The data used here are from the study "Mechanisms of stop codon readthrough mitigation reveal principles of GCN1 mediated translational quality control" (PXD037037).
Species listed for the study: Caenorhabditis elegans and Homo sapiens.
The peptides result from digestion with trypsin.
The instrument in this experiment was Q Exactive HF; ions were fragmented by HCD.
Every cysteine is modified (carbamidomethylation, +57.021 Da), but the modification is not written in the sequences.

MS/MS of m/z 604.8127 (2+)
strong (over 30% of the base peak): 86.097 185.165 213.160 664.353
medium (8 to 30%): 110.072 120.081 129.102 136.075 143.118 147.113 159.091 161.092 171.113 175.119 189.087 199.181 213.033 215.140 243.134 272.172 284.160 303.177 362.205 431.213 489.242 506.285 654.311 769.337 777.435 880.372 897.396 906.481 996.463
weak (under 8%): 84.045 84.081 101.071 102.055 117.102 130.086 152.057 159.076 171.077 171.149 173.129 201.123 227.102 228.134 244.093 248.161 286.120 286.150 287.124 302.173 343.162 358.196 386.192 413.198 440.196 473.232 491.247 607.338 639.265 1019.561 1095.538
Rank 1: IVVQDYENTK
Estimated confidence: secure
Monoisotopic mass: 1207.6085 Da
Precursor error: +2.0 ppm
Share of listed intensity explained: 48%
Backbone bonds with an ion: 9 of 9
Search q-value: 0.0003
Source protein: CUB-like domain-containing protein (CELE_ZK1037.6, O45988)
Position in protein: 239-248
Residues whose order the peaks leave open: none
Matched peaks: 147.113 = y1, 248.161 = y2, 362.205 = y3, 491.247 = y4, 654.311 = y5, 769.337 = y6, 897.396 = y7, 996.463 = y8, 1095.538 = y9, 213.160 = b2, 129.102 = y1-H2O, 130.086 = y1-NH3, 473.232 = y4-H2O, 880.372 = y7-NH3, 440.196 = y7-H2O++, 185.165 = a2, 228.134 = int VQ, 244.093 = int QD, 343.162 = int VQD, 84.045 = imm(E-H2O), 84.081 = imm(K-NH3), 86.097 = imm(L/I), 101.071 = imm(Q), 102.055 = imm(E), 136.075 = imm(Y)
Another precursor seems to contribute: TSIELGTPHPR (2+, m/z 604.33): 175.119 = y1, 189.087 = b2, 272.172 = y2, 302.173 = b3, 431.213 = b4, 506.285 = y4, 664.353 = y6, 777.435 = y7, 906.481 = y8, 1019.561 = y9